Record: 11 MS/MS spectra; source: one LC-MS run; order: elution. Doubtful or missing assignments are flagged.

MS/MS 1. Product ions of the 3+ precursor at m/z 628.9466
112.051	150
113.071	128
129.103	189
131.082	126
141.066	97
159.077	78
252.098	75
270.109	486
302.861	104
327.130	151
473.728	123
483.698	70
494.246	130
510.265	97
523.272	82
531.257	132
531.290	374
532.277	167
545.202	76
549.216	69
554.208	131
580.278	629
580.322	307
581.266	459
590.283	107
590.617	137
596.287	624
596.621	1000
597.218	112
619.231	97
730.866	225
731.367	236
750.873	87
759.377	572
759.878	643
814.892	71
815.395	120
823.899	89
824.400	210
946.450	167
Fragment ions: y8+ 946.450, y8++ 473.728, y13++ 730.866, y14++ 759.377, y15++ 823.899, y1-H2O+ 129.103, y15-H2O++ 814.892, b2-H3PO4+ 141.066, b3-H3PO4+ 270.109, b4-H3PO4+ 327.130, precursor-H3PO4+++ 596.287, precursor-H3PO4+++ M+1 596.621, y13++ M+1 731.367, y14++ M+1 759.878, y15-H2O++ M+1 815.395
First choice: S[Phospho]AEGPSTTKPDDKEQSK
Match confidence: 0.90
Residues the ladder does not order: S1-A2, P5-K9, P10-K17

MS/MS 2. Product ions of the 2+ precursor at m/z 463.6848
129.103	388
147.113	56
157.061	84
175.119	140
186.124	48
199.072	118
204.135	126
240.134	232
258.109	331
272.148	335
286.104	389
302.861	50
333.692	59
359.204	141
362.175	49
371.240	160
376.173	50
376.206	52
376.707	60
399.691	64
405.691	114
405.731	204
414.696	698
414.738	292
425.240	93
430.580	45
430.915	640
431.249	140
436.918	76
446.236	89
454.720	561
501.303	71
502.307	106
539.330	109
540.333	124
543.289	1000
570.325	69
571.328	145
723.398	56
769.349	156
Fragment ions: y1+ 175.119, y3+ 359.204, y4+ 446.236, y5+ 543.289, y5++ 272.148, b2-H3PO4+ 157.061, b3-H3PO4+ 286.104, precursor-H3PO4++ 414.696
First choice: SS[Phospho]EPSPSR
Match confidence: 0.60
Lower-ranked matches: S[Phospho]SEPSPSR (0.40)

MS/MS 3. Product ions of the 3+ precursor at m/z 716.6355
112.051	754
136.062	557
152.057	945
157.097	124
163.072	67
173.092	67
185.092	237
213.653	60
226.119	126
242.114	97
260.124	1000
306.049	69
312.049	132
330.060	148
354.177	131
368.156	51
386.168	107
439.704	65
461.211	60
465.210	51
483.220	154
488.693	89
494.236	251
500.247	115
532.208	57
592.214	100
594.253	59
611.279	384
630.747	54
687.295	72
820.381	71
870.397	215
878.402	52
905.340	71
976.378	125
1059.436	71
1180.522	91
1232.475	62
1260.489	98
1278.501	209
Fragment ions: y2+ 163.072, y3+ 260.124, y8+ 870.397, b5+ 592.214, b8+ 905.340, b9+ 976.378, b9++ 488.693, b10++ 532.208, b12+ 1278.501, y3-H2O+ 242.114, b5-H3PO4+ 494.236, b9-H3PO4+ 878.402, b9-H3PO4++ 439.704, b10-H3PO4++ 483.220, b12-H3PO4+ 1180.522, b12-H2O+ 1260.489, b12-H2O++ 630.747, int(QPQ) 354.177, int(QQE-H2O) 368.156, int(QQE) 386.168, int(PQQEQ) 611.279
First choice: SSHS[Phospho]LPSEASSQPQQEQPSG
Match confidence: 0.35
Lower-ranked matches: S[Phospho]SHSLPSEASSQPQQEQPSG (0.30); SS[Phospho]HSLPSEASSQPQQEQPSG (0.25)

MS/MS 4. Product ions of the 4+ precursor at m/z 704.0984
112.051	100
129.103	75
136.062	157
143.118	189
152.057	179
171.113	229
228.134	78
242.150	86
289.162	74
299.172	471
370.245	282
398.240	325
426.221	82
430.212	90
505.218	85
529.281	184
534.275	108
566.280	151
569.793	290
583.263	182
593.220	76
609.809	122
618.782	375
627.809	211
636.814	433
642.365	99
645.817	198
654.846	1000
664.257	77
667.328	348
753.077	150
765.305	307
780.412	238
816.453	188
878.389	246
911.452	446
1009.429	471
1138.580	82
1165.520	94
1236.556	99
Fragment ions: y16++ 816.453, y22+++ 753.077
First choice: ASSGSS[Phospho]PNQASKPGATLASQPRPPVQGR
Match confidence: 0.30
Lower-ranked matches: AS[Phospho]SGSSPNQASKPGATLASQPRPPVQGR (0.10); ASSGS[Phospho]SPNQASKPGATLASQPRPPVQGR (0.10); ASS[Phospho]GSSPNQASKPGATLASQPRPPVQGR (0.05)

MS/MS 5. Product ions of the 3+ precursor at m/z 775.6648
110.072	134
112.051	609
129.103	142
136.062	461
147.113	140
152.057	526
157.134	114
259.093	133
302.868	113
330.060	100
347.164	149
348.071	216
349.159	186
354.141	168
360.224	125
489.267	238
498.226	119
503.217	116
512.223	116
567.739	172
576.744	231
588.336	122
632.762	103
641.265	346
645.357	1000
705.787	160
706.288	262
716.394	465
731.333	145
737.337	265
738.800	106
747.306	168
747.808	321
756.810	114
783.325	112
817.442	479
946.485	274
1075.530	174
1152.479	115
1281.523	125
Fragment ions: y1+ 147.113, y3+ 360.224, y4+ 489.267, y5+ 588.336, y6+ 645.357, y7+ 716.394, y8+ 817.442, y9+ 946.485, y10+ 1075.530, b3+ 354.141, y1-H2O+ 129.103, b10-H3PO4++ 512.223, b11-H3PO4+ 1152.479, b11-H3PO4++ 576.744, b12-H3PO4+ 1281.523, b12-H3PO4++ 641.265, b13-H3PO4++ 705.787, int(EE) 259.093, H immonium 110.072, b13-H3PO4++ M+1 706.288
First choice: SEHPESS[Phospho]LSSEEETAGVENVK
Match confidence: 0.35
Lower-ranked matches: SEHPES[Phospho]SLSSEEETAGVENVK (0.25); SEHPESSLS[Phospho]SEEETAGVENVK (0.25); SEHPESSLSS[Phospho]EEETAGVENVK (0.10)

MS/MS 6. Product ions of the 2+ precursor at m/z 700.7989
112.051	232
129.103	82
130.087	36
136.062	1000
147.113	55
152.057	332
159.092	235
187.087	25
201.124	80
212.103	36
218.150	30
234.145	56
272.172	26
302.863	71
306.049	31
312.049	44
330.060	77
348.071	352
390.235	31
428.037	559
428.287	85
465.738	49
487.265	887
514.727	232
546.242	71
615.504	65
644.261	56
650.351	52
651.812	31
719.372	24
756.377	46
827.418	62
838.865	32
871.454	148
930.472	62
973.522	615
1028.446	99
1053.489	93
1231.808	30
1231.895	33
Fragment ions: y1+ 147.113, y2+ 234.145, y4+ 390.235, y6+ 650.351, y9+ 1028.446, y9++ 514.727, y1-H2O+ 129.103, y1-NH3+ 130.087, y7-H3PO4+ 719.372, y9-H3PO4+ 930.472, y9-H3PO4++ 465.738, precursor-H3PO4++ 651.812, W immonium 159.092
First choice: EGWPNS[Phospho]PYGVSK
Match confidence: 0.99
Residues the ladder does not order: E1-W3, P4-S6, P7-Y8, G9-V10

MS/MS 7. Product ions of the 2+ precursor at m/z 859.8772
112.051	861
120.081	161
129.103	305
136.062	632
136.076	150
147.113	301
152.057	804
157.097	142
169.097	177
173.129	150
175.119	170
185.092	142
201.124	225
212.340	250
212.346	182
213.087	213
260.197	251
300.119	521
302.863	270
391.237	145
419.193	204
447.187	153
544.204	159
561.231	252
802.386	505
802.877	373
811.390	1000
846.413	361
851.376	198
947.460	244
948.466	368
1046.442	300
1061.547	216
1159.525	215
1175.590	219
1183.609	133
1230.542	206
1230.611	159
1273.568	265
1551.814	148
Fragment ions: y1+ 147.113, y2+ 260.197, y3+ 391.237, b2+ 185.092, b3+ 300.119, b4+ 447.187, b5+ 561.231, y1-H2O+ 129.103, y8-H3PO4+ 846.413, y9-H3PO4+ 947.460, b5-NH3+ 544.204, b12-H3PO4+ 1230.542, a2+ 157.097, a4+ 419.193, F immonium 120.081
First choice: SPDFNLTGSQS[Phospho]NMLK
Match confidence: 0.50
Lower-ranked matches: SPDFNLTGS[Phospho]QSNMLK (0.45)

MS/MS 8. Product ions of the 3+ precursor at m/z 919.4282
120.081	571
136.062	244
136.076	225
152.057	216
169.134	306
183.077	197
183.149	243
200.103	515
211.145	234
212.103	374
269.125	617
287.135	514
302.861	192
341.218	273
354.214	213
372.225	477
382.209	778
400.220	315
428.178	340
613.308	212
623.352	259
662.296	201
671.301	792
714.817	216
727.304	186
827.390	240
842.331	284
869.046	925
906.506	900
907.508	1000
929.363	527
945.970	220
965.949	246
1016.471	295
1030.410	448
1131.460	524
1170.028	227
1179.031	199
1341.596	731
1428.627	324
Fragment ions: y3+ 372.225, y6+ 727.304, y7+ 842.331, y8+ 929.363, y9+ 1030.410, y10+ 1131.460, y12+ 1341.596, y12++ 671.301, y13+ 1428.627, y13++ 714.817, y22++ 1179.031, b2+ 200.103, b3+ 287.135, b4+ 400.220, b8+ 827.390, y3-H2O+ 354.214, y12-H2O++ 662.296, y22-H2O++ 1170.028, b2-NH3+ 183.077, b3-H2O+ 269.125, b4-H2O+ 382.209, int(LP-CO) 183.149, int(LP) 211.145, int(PSDQ) 428.178, F immonium 120.081
First choice: AQSLPSDQPVGTFSPLTTSDTSS[Phospho]PQK
Match confidence: 0.75
Lower-ranked matches: AQSLPSDQPVGTFSPLTTSDTS[Phospho]SPQK (0.10)

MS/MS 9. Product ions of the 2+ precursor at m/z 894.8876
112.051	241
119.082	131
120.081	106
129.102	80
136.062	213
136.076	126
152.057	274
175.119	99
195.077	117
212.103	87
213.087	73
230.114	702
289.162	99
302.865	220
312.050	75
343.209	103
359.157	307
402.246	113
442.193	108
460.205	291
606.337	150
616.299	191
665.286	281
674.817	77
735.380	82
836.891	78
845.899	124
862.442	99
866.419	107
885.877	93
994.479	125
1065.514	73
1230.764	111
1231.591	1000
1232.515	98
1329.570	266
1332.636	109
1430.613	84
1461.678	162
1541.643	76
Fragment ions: y1+ 175.119, y2+ 289.162, y3+ 402.246, y5+ 606.337, y6+ 735.380, y7+ 866.419, y8+ 994.479, y9+ 1065.514, y10+ 1232.515, y11+ 1329.570, y11++ 665.286, y12+ 1430.613, b2+ 230.114, b3+ 359.157, b4+ 460.205, y11-H3PO4+ 1231.591, y11-H3PO4++ 616.299, y12-H3PO4+ 1332.636, y13-H3PO4+ 1461.678, y13-H2O+ 1541.643, b2-H2O+ 212.103, b2-NH3+ 213.087, b4-H2O+ 442.193, precursor-H3PO4++ 845.899, precursor-H2O++ 885.877, F immonium 120.081
First choice: TQETPS[Phospho]AQMEGFLNR
Match confidence: 0.99
Residues the ladder does not order: T1-Q2, G11-F12

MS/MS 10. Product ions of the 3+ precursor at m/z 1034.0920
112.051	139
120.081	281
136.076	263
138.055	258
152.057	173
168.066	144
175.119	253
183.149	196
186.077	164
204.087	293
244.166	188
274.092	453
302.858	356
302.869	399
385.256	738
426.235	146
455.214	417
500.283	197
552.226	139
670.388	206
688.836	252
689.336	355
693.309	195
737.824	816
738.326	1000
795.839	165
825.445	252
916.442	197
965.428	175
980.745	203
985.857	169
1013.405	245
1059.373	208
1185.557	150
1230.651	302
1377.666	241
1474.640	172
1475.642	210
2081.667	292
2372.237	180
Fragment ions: y1+ 175.119, y3+ 385.256, y4+ 500.283, y7+ 825.445, y12+ 1474.640, y12++ 737.824, y12-H3PO4++ 688.836, int(PLED) 455.214, Y immonium 136.076, y12-H3PO4++ M+1 689.336, y12++ M+1 738.326, y12+ M+1 1475.642
First choice: GM[Oxidation]C[Carbamidomethyl]EQSYWNPLEDPPC[Carbamidomethyl]QS[Phospho]PLDDPLR
Match confidence: 0.60

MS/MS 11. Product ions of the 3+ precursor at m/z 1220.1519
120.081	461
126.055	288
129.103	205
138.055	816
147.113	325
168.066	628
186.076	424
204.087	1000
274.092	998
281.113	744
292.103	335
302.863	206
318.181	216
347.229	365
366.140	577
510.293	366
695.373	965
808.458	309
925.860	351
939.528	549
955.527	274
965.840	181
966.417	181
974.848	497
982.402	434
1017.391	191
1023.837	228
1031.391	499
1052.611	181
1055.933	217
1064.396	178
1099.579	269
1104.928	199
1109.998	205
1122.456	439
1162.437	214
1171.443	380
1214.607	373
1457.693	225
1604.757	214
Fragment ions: y1+ 147.113, y3+ 347.229, y4+ 510.293, y6+ 695.373, y7+ 808.458, y8+ 955.527, y10+ 1099.579, y11+ 1214.607, y13+ 1457.693, y14+ 1604.757, y21++ 1109.998, y1-H2O+ 129.103, b9-H3PO4+ 1064.396, int(FIG) 318.181, F immonium 120.081
First choice: QQES[Phospho]DDS[Phospho]LVDYGEGGEGQFNEDGSFIGQYTVK
Match confidence: 0.75
Lower-ranked matches: QQESDDS[Phospho]LVDY[Phospho]GEGGEGQFNEDGSFIGQYTVK (0.10); QQES[Phospho]DDSLVDY[Phospho]GEGGEGQFNEDGSFIGQYTVK (0.05)

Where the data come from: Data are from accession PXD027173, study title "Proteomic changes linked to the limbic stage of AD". Material from Homo sapiens was analysed. Recorded for this sample: material: brain tissue, entorhinal cortex; clinical group: Alzheimer's disease (Braak stage III-IV); extract: Fe(III)-IMAC phosphopeptide enrichment. Enzyme used for proteolysis: trypsin. MS/MS on Q Exactive HF, fragmentation by HCD.